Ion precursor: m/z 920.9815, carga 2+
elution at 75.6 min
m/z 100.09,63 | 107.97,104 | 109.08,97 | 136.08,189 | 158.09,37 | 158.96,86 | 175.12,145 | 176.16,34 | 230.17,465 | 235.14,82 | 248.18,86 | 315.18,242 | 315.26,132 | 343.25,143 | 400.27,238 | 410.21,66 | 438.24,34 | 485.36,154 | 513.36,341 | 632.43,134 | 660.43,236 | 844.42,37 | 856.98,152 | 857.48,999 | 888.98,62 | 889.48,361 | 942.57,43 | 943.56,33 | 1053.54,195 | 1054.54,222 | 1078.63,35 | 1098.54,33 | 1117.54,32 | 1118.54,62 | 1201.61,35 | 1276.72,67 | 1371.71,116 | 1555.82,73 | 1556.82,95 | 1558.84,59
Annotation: 175.12 [y1] | 343.25 [b1] | 400.27 [b2] | 513.36 [b3] | 660.43 [b4] | 942.57 [b7] | 158.09 [y1-NH3] | 1117.54 [y10-CH4SO] | 315.26 [a1] | 485.36 [a3] | 632.43 [a4] | 888.98 [precursor-CH4SO++] | 136.08 [Y immonium] | 230.17 [intact tag]
Best hit: [+229.1629]-LGLFPANYVAPM[+15.9949]M[+15.9949]R
Probability: 90%
Alternative assignments: none
Modifications: a TMT 6/10/11-plex tag on the N-terminus, oxidation on M12 and oxidation on M13
Molecular formula: C81[13C]4H134N19[15N]O21S2
Backbone bonds with an ion: 6 of 13
Protein: GRB2-related adaptor protein 2 (Grap2, O89100)
Residues whose order the peaks leave open: P5-N7, Y8-M13

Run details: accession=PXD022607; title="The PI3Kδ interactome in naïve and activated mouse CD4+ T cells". Species sampled: Mus musculus. Experimental condition: material: CD4+ T cell blasts; extract: streptavidin affinity purification; mixed: p110δ-AviTag vs control pull-down, unstimulated vs TCR-stimulated. The digest was prepared with trypsin. Tandem mass spectra were obtained on Q Exactive Plus by means of HCD fragmentation.